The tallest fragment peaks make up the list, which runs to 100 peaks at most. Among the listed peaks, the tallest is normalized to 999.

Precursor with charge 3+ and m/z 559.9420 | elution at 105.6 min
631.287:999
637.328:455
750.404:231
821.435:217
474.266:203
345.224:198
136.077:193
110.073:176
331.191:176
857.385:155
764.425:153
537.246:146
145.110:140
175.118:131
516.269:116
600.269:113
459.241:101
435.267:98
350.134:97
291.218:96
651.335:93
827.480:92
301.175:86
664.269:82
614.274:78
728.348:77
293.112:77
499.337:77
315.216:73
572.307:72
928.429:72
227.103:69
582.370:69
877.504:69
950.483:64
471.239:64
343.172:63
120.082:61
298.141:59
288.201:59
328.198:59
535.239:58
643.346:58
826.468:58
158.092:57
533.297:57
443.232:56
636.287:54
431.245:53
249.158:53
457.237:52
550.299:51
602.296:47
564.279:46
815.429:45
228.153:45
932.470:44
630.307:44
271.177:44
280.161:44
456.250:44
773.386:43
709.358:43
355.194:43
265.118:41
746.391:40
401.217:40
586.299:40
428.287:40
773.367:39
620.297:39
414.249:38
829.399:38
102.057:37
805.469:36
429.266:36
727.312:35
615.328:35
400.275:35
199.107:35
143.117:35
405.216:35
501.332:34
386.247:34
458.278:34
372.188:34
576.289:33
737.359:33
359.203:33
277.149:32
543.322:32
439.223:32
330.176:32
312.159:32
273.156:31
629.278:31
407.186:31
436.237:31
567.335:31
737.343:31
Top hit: (+144.10)-WQGDPEALYEGLR
Certainty: 99%
Alternatives: none
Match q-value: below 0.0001
From protein: Histidine--tRNA ligase (hisS, A0A2W1JZY1)
Residues: 403-415
Residues whose order the peaks leave open: none
Annotation: 136.077 Imm-Y | 145.110 tag ion | 158.092 y1-NH3 | 175.118 y1 | 199.107 internal PE-CO | 227.103 internal PE | 265.118 internal YE-CO | 271.177 y2-NH3 | 288.201 y2 | 293.112 internal YE | 298.141 internal PEA | 328.198 y3-NH3 | 331.191 b1 | 345.224 y3 | 350.134 internal YEG | 431.245 a2 | 456.250 y4-H2O | 457.237 y4-NH3 | 459.241 b2 | 474.266 y4 | 516.269 b3 | 614.274 b4-NH3 | 620.297 y5-NH3 | 631.287 b4 | 637.328 y5 | 728.348 b5 | 750.404 y6 | 829.399 a6 | 857.385 b6 | 928.429 b7 | 932.470 y8-H2O | 950.483 y8

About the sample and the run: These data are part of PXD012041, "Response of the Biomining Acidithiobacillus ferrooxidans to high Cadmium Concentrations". Source organism: Acidithiobacillus ferrooxidans ATCC 53993. Digest: trypsin. These spectra were measured on TripleTOF 5600.